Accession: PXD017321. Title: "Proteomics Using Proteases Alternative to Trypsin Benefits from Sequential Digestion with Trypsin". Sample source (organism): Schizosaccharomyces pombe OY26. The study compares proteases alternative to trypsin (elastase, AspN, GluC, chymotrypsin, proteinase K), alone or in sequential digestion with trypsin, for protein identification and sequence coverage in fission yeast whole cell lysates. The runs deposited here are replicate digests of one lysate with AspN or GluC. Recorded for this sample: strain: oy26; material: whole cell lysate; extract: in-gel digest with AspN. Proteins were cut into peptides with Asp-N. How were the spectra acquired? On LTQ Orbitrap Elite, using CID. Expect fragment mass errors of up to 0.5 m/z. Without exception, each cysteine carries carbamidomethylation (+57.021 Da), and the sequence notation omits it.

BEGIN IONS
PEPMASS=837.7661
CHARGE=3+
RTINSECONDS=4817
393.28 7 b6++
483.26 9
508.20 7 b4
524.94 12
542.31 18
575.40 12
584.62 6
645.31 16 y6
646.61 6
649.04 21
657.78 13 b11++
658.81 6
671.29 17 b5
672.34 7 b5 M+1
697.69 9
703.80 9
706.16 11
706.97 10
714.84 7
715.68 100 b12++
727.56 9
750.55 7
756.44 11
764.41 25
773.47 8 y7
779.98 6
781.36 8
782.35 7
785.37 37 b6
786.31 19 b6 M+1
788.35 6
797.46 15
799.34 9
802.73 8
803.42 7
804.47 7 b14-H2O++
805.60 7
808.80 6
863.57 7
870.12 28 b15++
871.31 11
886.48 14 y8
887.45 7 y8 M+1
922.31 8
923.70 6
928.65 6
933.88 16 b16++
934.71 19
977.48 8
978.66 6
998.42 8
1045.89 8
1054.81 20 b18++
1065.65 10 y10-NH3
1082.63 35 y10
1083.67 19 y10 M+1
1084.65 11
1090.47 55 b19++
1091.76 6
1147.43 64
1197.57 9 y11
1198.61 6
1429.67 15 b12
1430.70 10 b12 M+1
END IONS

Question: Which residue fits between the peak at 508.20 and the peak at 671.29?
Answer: The spacing comes out at 163.09. That corresponds to tyrosine (Y), residue mass 163.06.

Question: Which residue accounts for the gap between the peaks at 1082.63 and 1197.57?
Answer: The gap amounts to 114.94; the matching residue is aspartate (D) at residue mass 115.03.

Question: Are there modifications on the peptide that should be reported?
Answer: No, there is none to report.

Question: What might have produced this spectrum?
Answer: {"DRVHYNPTTTEDPVIQKLALNS": "very strong, 99%"}

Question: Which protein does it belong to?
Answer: Eukaryotic translation initiation factor 3 subunit D (moe1, O94236), residues 235 to 256.

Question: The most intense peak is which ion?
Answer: The peak at m/z 715.68 comes from b12++, that is, the first 12 residues (DRVHYNPTTTED), charge 2+.

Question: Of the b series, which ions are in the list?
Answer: b4, b5, b6, b11, b12, b15, b16, b18 and b19.